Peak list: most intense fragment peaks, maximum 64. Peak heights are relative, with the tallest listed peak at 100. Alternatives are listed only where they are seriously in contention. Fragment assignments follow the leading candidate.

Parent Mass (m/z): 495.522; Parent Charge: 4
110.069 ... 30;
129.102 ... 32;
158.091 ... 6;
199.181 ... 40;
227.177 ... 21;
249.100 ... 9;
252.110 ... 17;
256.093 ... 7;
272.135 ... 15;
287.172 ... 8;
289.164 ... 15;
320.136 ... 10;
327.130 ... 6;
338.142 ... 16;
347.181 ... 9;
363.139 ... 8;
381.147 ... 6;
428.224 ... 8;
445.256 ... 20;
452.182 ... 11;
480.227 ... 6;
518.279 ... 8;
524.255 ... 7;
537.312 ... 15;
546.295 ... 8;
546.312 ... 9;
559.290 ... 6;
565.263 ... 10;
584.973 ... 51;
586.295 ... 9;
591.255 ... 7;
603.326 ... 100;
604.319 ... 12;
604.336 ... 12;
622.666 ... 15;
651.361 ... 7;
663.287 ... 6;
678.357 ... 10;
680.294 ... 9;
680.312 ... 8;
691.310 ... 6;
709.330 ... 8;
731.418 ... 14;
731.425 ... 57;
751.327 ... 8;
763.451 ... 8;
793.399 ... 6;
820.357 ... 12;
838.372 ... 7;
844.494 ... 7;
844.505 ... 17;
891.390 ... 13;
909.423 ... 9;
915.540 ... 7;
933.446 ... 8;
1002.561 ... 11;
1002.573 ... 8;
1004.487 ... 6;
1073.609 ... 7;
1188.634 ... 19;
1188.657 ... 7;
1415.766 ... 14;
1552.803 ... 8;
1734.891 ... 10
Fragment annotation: 289.16 is y3 +GGR, 445.26 is y5 +GV, 546.30 is y6 +T, 603.33 is y7 +G, 731.42 is y8 +K, 844.51 is y9 +I, 915.54 is y10 +A, 1002.57 is y11 +S, 1073.61 is y12 +A, 537.31 is y12^2, 1188.63 is y13 +D, 651.36 is y14^2 +L, 1415.77 is y15 +N, 1552.80 is y16 +H, 518.28 is y16^3, 584.97 is y18^3 +AE, 622.67 is y19^3 +L, 227.18 is b2 +LL, 678.36 is b6, 158.09 is y1-NH3, 272.14 is y3-NH3, 428.22 is y5-NH3, 586.30 is y7-NH3, 1734.89 is y18-H2O, 524.26 is b10-NH3^2, 559.29 is b11-H2O^2, 199.18 is a2, 252.11 is internal-HN, 287.17 is internal-KGT, 110.07 is immonium H
Best hit: LLAEHNLDASAIKGTGVGGR 99%
PTMs: none
Chemical formula: C84H143N27O28
Calculated monoisotopic mass: 1978.0596 Da
Matched intensity: 59%
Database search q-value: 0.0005
Protein match: Dihydrolipoyllysine-residue succinyltransferase component of 2-oxoglutarate dehydrogenase complex (sucB, P0AFG7)
Protein's organism: Escherichia coli

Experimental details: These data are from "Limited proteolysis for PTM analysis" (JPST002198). Enzyme: trypsin. Tandem mass spectra were obtained on TripleTOF 5600.